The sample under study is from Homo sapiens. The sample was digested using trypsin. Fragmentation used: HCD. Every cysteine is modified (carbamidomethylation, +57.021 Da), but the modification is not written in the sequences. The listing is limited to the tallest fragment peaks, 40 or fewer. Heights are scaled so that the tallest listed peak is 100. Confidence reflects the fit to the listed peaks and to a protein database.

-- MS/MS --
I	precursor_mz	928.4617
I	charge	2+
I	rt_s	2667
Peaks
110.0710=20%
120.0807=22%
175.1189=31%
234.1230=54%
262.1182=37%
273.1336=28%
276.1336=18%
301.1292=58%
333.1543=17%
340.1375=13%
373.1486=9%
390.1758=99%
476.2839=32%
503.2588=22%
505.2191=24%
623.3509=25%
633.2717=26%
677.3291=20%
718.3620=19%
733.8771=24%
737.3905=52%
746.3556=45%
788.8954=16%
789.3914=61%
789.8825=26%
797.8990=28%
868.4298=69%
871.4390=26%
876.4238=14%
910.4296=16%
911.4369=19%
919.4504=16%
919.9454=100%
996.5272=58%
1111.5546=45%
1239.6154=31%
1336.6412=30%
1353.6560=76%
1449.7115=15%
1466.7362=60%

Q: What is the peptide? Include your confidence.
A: NFQLNQDKMNFSTLR
Probability correct: 99%

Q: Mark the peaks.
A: 175.12: y1; 476.28: y4; 623.35: y5; 737.39: y6; 868.43: y7; 996.53: y8; 1111.55: y9; 1239.62: y10; 1353.66: y11; 677.33: y11++; 1466.74: y12; 733.88: y12++; 797.90: y13++; 871.44: y14++; 262.12: b2; 390.18: b3; 503.26: b4; 1336.64: y11-NH3; 1449.71: y12-NH3; 788.90: y13-H2O++; 789.39: y13-NH3++; 373.15: b3-NH3; 234.12: a2; 919.45: precursor-H2O++; 919.95: precursor-NH3++; 276.13: internal FQ; 120.08: Imm-F

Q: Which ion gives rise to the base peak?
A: The peak at m/z 919.9454 is assigned to precursor-NH3++, which represents the whole peptide after loss of ammonia.